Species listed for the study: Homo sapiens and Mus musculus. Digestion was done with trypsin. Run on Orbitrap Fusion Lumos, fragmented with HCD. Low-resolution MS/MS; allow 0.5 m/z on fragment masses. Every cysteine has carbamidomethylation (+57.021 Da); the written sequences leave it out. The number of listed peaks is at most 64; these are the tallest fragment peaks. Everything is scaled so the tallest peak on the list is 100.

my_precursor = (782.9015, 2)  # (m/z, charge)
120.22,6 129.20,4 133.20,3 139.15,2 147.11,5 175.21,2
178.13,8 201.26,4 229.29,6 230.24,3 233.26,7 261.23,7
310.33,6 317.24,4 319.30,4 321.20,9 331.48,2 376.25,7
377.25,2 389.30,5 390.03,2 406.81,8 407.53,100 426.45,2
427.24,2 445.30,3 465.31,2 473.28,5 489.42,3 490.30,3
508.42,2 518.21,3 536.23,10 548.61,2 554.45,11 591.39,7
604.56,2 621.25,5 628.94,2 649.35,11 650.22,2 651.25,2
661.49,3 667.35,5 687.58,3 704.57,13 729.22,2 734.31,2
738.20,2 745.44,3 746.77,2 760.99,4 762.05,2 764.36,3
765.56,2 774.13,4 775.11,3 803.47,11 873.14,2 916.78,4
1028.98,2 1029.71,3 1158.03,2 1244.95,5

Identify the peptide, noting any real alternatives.
CCSGAIIVLTK[+43.0058]SGR - 0.90

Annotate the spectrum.
- a1, 133.20
- y1, 175.21
- y3, 319.30
- b2, 321.20
- b4, 465.31
- y4-NH3, 473.28
- b5-H2O, 518.21
- b5, 536.23
- y5, 591.39
- b6, 649.35
- b6+i, 650.22
- y6, 704.57
- parent-H2O(2+), 774.13
- y7, 803.47
- y8, 916.78
- y9, 1029.71
- y12, 1244.95